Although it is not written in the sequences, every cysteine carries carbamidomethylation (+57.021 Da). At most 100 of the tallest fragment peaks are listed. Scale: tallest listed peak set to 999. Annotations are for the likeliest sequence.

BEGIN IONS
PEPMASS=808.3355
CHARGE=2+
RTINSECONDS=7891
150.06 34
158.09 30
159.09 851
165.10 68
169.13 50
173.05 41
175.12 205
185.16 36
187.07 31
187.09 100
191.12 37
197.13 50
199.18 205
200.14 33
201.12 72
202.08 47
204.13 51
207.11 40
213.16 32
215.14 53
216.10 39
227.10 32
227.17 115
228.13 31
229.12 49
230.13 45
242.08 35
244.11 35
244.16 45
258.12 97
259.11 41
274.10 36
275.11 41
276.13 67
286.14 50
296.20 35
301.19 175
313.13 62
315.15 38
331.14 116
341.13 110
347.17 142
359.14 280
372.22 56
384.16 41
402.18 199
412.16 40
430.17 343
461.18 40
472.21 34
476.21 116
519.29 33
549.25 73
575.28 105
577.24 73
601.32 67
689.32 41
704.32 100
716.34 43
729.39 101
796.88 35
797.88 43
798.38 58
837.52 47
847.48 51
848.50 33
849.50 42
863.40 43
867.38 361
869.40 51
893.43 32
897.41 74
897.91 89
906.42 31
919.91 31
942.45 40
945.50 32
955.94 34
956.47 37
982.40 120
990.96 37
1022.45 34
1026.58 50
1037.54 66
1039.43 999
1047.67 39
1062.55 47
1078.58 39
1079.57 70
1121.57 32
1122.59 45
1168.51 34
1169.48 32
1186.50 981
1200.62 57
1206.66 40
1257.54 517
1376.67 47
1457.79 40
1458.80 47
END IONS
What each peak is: 175.12 y1 +R; 347.17 y3 +GD; 476.21 y4 +E; 575.28 y5 +V; 704.32 y6 +E; 867.38 y7 +Y; 982.40 y8 +D; 1039.43 y9 +G; 1186.50 y10 +F; 1257.54 y11 +A; 173.05 b2 +N(deam)G; 359.14 b3 +W; 430.17 b4 +A; 577.24 b5 +F; 158.09 y1-NH3; 1169.48 y10-NH3; 341.13 b3-H2O; 412.16 b4-H2O; 331.14 a3; 402.18 a4; 549.25 a5; 187.07 internal EG; 201.12 internal EV-CO; 229.12 internal EV; 230.13 internal WA-CO; 244.11 internal GW; 258.12 internal WA; 276.13 internal AFG; 286.14 internal VEG; 315.15 internal GWA; 159.09 imm W
Call: N(deam)GWAFGDYEVEGDR (prob. 98%)
Formula: C71H94N18O26 | Precursor mass error: -1.4 ppm | Backbone bonds with an ion: 11 of 13 | Order not fixed by the main ion series: N1-G2, G12-D13

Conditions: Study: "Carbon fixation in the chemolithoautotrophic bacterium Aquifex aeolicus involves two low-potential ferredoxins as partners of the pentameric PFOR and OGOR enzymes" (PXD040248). The sample was prepared from Aquifex aeolicus. Experimental condition: strain: VF5; material: cells; medium: SME mineral medium with thiosulfate under H2/CO2; time: late exponential phase; extract: total protein extract (5% SDS), S-Trap digestion. Cleavage enzyme: trypsin. The instrument was Q Exactive, and the fragmentation method was HCD.